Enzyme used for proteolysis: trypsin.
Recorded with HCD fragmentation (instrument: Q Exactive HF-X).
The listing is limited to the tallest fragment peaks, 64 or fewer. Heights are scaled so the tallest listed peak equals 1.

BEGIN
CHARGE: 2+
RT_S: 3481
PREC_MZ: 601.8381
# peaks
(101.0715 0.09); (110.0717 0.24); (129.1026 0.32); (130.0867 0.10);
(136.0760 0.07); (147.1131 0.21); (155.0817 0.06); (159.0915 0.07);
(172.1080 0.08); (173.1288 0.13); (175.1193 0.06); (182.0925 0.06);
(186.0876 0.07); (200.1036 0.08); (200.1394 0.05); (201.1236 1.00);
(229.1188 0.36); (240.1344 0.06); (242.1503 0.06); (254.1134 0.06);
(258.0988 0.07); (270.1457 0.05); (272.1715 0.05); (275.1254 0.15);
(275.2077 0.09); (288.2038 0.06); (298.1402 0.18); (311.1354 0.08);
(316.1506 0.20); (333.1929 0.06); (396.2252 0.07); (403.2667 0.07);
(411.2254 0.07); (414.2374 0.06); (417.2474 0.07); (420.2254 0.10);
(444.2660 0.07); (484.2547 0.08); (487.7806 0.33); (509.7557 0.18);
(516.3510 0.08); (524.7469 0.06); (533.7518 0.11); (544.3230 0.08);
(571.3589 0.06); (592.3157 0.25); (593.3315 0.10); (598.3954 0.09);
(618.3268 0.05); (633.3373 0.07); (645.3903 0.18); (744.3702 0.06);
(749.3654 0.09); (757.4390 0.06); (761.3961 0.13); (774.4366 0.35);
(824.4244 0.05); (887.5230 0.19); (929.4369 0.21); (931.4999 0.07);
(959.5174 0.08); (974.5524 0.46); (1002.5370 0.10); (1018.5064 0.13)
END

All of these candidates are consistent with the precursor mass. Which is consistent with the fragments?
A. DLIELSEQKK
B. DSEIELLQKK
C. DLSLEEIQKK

C; DLSLEEIQKK. Totals of matched b and y ions: 7 for A, 5 for B and 13 for C.

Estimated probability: 99%
Ion assignments: 101.0715 Q immonium, 129.1026 y1-H2O+, 130.0867 y1-NH3+, 147.1131 y1+, 201.1236 a2+, 229.1188 b2+, 242.1503 int(IQ), 275.2077 y2+, 298.1402 b3-H2O+, 316.1506 b3+, 403.2667 y3+, 411.2254 b4-H2O+, 444.2660 y7++, 487.7806 y8++, 516.3510 y4+, 544.3230 y9++, 645.3903 y5+, 774.4366 y6+, 887.5230 y7+, 974.5524 y8+
Further peaks fit a co-eluting peptide: QAAGIQNVSWK [z=2] - 200.1036 b2+, 333.1929 y2+, 420.2254 y3+, 633.3373 y5+, 761.3961 y6+, 931.4999 y8+, 1002.5370 y9+